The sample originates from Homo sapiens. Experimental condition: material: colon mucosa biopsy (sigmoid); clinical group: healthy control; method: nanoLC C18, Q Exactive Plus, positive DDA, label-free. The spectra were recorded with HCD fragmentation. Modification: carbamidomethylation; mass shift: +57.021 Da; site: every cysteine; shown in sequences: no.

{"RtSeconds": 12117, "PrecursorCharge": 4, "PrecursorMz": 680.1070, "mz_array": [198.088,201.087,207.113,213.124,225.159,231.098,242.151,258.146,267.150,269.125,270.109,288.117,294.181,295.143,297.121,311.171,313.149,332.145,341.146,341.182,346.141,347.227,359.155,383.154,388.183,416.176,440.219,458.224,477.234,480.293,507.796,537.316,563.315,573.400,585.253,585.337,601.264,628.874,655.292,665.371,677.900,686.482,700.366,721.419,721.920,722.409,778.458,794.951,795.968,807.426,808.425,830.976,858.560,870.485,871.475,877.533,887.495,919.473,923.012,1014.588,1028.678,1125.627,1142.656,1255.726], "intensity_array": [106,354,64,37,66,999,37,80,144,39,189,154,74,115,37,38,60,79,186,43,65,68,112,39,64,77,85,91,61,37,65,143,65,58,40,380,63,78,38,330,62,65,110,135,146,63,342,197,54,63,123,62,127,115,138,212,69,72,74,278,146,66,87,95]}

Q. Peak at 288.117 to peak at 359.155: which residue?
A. Taking the difference yields 71.038, in agreement with alanine (A), residue mass 71.037.

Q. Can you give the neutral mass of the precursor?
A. The calculation (m/z − 1.00728) × 4 returns 2716.399 Da.

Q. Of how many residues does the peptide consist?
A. Residue count: 28.

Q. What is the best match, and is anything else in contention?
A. AESAVAGSAEANAFSVLQHVLGAGPHVK
Match confidence: very strong, 99%
Also possible: none

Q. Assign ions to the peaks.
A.
201.09	b2
778.46	y8
665.37	y7
1014.59	y10
877.53	y9
794.95	y15^2+
270.11	b3-H2O
341.15	b4-H2O
288.12	b3
721.92	y14^2+ iso1
537.32	y5
721.42	y14^2+
359.16	b4
1255.73	y12
458.22	b5
1142.66	y11
440.22	b5-H2O
258.15	int(SAV)
923.01	y18^2+
887.50	y17^2+
1125.63	y11-NH3
507.80	y10^2+
563.32	y11-NH3^2+
677.90	y13^2+
242.15	int(LQ)
480.29	y4

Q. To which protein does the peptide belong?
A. Cytochrome b-c1 complex subunit 2, mitochondrial (UQCRC2, P22695), residues 273 to 300.

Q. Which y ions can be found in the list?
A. y4, y5, y7, y8, y9, y10, y11, y12, y13, y14, y15, y17 and y18.